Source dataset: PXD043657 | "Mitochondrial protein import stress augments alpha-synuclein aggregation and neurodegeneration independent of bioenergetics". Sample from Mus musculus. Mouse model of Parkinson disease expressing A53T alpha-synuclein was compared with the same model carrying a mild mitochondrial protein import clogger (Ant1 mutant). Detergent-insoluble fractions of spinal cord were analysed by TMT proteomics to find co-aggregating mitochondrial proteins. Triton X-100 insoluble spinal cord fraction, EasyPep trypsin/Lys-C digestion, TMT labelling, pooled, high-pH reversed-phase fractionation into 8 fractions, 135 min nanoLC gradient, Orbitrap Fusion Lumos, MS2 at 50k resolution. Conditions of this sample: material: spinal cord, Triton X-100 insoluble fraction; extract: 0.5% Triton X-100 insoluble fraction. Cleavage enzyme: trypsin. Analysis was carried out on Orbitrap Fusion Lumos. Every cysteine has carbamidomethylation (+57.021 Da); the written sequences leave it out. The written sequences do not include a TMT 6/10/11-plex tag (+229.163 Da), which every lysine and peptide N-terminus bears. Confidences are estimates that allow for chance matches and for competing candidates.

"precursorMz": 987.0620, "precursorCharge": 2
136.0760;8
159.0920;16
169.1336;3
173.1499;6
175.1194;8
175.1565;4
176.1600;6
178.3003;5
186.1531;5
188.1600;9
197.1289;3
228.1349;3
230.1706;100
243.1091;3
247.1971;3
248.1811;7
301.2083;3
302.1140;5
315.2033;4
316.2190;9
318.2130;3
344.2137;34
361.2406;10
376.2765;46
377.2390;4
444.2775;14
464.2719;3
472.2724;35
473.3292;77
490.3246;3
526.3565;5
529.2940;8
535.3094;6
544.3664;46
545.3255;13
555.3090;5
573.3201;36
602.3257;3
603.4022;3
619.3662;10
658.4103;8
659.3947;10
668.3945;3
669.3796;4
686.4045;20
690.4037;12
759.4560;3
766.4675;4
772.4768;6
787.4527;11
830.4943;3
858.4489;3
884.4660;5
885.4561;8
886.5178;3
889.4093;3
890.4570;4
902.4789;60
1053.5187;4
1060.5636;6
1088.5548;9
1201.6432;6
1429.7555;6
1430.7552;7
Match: NQTLTDWLLDAPK
Match confidence: 99%
Other contenders: nothing close
Formula: C84[13C]8H147N19[15N]2O26
Bonds covered: 12 of 12
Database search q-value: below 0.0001
Protein match: Synaptojanin-1 (Synj1, Q8CHC4)
Position in protein: 555-567
Protein's organism: Mus musculus
Neutral mass: 1972.109 Da
Fragment assignments:
136.0760;8 = ?
159.0920;16 = Imm-W
169.1336;3 = ?
173.1499;6 = ?
175.1194;8 = ?
175.1565;4 = ?
176.1600;6 = ?
178.3003;5 = ?
186.1531;5 = ?
188.1600;9 = ?
197.1289;3 = ?
228.1349;3 = ?
230.1706;100 = intact tag
243.1091;3 = ?
247.1971;3 = ?
248.1811;7 = ?
301.2083;3 = ?
302.1140;5 = internal-DW
315.2033;4 = ?
316.2190;9 = a1
318.2130;3 = ?
344.2137;34 = b1
361.2406;10 = ?
376.2765;46 = y1
377.2390;4 = ?
444.2775;14 = a2
464.2719;3 = ?
472.2724;35 = b2
473.3292;77 = y2
490.3246;3 = ?
526.3565;5 = y3-H2O
529.2940;8 = ?
535.3094;6 = ?
544.3664;46 = y3
545.3255;13 = a3
555.3090;5 = b3-H2O
573.3201;36 = b3
602.3257;3 = ?
603.4022;3 = ?
619.3662;10 = ?
658.4103;8 = a4
659.3947;10 = y4
668.3945;3 = b4-H2O
669.3796;4 = b4-NH3
686.4045;20 = b4
690.4037;12 = ?
759.4560;3 = a5
766.4675;4 = ?
772.4768;6 = y5
787.4527;11 = b5
830.4943;3 = ?
858.4489;3 = ?
884.4660;5 = b6-H2O
885.4561;8 = b6-NH3
886.5178;3 = ?
889.4093;3 = ?
890.4570;4 = ?
902.4789;60 = b6
1053.5187;4 = ?
1060.5636;6 = a7
1088.5548;9 = b7
1201.6432;6 = b8
1429.7555;6 = b10
1430.7552;7 = b10 13C